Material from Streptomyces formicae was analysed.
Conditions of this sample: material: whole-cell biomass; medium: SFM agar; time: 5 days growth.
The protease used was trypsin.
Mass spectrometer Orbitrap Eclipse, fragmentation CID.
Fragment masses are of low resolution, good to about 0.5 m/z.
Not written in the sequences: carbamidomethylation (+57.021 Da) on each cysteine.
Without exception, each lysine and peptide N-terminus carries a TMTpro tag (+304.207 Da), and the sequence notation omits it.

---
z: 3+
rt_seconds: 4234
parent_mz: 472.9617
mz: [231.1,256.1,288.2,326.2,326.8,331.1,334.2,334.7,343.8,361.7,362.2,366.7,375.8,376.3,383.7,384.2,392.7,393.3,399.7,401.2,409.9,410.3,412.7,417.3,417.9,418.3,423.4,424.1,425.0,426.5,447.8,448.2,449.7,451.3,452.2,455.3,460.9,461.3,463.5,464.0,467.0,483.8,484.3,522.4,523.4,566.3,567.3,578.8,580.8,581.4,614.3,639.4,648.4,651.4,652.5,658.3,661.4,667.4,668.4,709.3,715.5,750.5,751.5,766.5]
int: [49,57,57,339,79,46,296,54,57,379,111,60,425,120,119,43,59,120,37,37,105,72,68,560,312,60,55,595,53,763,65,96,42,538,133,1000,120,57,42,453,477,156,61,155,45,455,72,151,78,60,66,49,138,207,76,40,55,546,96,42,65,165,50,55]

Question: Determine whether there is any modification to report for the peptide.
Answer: No reportable modification.

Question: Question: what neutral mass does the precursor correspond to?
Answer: Using (m/z − 1.00728) × 3, the mass is 1415.863 Da.

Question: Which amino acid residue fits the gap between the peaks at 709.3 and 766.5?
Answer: The step is 57.2; glycine (G) has residue mass 57.0 and matches it.

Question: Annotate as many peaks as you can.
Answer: 326.2: y3++, 383.7: b5++ or y5++, 424.1: a1+, 451.3: y1+, 467.0: p-H2O+++, 483.8: b7++ or y7++, 651.4: y3+, 709.3: b4+, 766.5: b5+

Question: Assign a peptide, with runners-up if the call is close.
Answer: FSIGGSLK
Match confidence: 95%
Not ruled out: none in contention

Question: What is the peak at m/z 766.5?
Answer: The annotation at m/z 766.5 is b5+, which stands for the first 5 residues (FSIGG), charge 1+.